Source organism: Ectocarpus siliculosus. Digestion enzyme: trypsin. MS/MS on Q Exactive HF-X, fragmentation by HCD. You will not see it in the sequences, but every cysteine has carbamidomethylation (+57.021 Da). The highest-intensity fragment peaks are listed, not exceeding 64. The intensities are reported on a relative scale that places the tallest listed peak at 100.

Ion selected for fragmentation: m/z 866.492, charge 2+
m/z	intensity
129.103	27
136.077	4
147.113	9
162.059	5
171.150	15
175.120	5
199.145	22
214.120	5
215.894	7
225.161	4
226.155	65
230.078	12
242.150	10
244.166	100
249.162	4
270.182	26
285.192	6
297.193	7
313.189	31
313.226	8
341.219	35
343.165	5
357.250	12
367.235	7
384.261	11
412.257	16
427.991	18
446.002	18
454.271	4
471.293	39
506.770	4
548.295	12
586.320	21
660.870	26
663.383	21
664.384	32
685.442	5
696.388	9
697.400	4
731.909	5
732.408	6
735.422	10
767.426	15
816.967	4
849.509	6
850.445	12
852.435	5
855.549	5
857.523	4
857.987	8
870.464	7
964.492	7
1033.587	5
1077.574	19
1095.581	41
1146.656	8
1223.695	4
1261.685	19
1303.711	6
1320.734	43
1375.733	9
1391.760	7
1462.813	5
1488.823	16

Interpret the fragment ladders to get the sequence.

The 2+ precursor ion, m/z 866.492, has neutral mass 1730.969 Da.

The y-ion series, read from the C-terminus, with a start of 19.018 (water plus a proton):
y1 147.113: +128.095 = K
y2 244.166: +97.053 = P
y3 357.250: +113.084 = L/I
y4 471.293: +114.043 = N
y5 586.320: +115.027 = a mass that would fit D
y(n) 870.464: +284.144 = a gap, perhaps F + H, or Q + R
y(n) 1095.581: +225.117 = a gap, perhaps P + Q
y(n) 1320.734: +225.153 = a gap, perhaps K + P
y(n) 1391.760: +71.026 = A
y(n) 1462.813: +71.053 = A
The whole peptide (MH+) lies 269.16 above the last y ion, matching a gap, left open

b ladder as read from the N-terminus, with a proton (1.007) as the base:
b2 199.145: +198.138 = a mass that would fit V + V
b3 270.182: +71.037 = A
b4 341.219: +71.037 = A
b5 412.257: +71.038 = A
b(n) 1033.587: +621.330 = a gap, left open
b(n) 1146.656: +113.069 = L/I
b(n) 1261.685: +115.029 = a mass that would fit D
b(n) 1375.733: +114.048 = N
b(n) 1488.823: +113.090 = L/I
Delta mass, final b ion to full peptide (MH+ minus water): 225.14 = a gap, perhaps K + P

From b 1033.587, y 870.464 and the neutral mass: 171.07 = a gap, perhaps G + N

What the steps support is {198.138}AAA{225.153}{225.117}{171.07}L{115.029}NLPK; they leave the rest open. Any L could be I.

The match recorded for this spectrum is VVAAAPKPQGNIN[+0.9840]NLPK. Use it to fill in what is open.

VV accounts for the 198.138 gap (calc. 198.137).
PK accounts for the 225.153 gap (calc. 225.148).
PQ accounts for the 225.117 gap (calc. 225.111).
GN accounts for the 171.07 gap (calc. 171.064).
N[+0.9840] accounts for the 115.029 gap (calc. 115.027).
Peptide mass: 1730.968 Da (calculated).

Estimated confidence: high
Interpreted peaks: 129.103 is y1-H2O; 147.113 is y1; 171.150 is a2; 199.145 is b2; 214.120 is internal AAA; 226.155 is y2-H2O; 230.078 is internal N[+0.9840]N; 242.150 is internal VAA; 244.166 is y2; 270.182 is b3; 297.193 is internal APK; 313.189 is internal VAAA; 313.226 is a4; 341.219 is b4; 343.165 is internal NIN[+0.9840]; 357.250 is y3; 384.261 is a5; 412.257 is b5; 454.271 is y4-NH3; 471.293 is y4; 548.295 is y10 2+; 586.320 is y5; 660.870 is y12 2+; 696.388 is y13 2+; 731.909 is y14 2+; 732.408 is y14 2+ iso1; 767.426 is y15 2+; 816.967 is y16 2+; 857.987 is p-NH3 2+; 870.464 is y8; 1033.587 is b11; 1095.581 is y10; 1146.656 is b12; 1261.685 is b13; 1303.711 is y12-NH3; 1320.734 is y12; 1375.733 is b14; 1391.760 is y13; 1462.813 is y14; 1488.823 is b15